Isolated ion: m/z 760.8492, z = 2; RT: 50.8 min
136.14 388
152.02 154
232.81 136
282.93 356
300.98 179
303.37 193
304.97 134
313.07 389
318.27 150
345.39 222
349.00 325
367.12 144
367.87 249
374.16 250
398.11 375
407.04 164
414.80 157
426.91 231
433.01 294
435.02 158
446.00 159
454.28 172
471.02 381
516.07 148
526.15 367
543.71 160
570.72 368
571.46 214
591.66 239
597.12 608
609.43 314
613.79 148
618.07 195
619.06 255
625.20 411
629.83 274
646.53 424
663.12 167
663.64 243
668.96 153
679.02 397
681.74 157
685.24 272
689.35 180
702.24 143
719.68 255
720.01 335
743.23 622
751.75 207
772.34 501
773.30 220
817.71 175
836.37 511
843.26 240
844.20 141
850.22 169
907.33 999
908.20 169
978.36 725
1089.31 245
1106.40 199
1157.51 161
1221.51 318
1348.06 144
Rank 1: QGNDQAAFAM[Oxidation]PAGAR [99%]
Elemental formula: C62H97N21O22S | Error: +0.0 ppm | Bonds covered: 8 of 14 | Order taken from the database: Q1-N3, A9-M10, A12-R15
Peak annotations:
ion	m/z
y4	374.16
y5	471.02
y7	689.35
y7++	345.39
y8	836.37
y9	907.33
y9++	454.28
y10	978.36
y11	1106.40
y12	1221.51
b7	685.24
b3-NH3	282.93
b4-NH3	398.11
b5-NH3	526.15
b6-NH3	597.12
precursor-H2O++	751.75
y9 M+1	908.20

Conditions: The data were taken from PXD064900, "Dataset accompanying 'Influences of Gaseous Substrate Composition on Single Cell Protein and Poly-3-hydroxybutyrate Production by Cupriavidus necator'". Source species: Cupriavidus necator H16. Conditions of this sample: strain: H16 (ATCC 17699); material: cell pellet; medium: defined minimal medium DSM 55 modified. Protein cleavage by trypsin. The experiment used Orbitrap Fusion Lumos as its mass spectrometer. Fragment masses are of low resolution, good to about 0.5 m/z.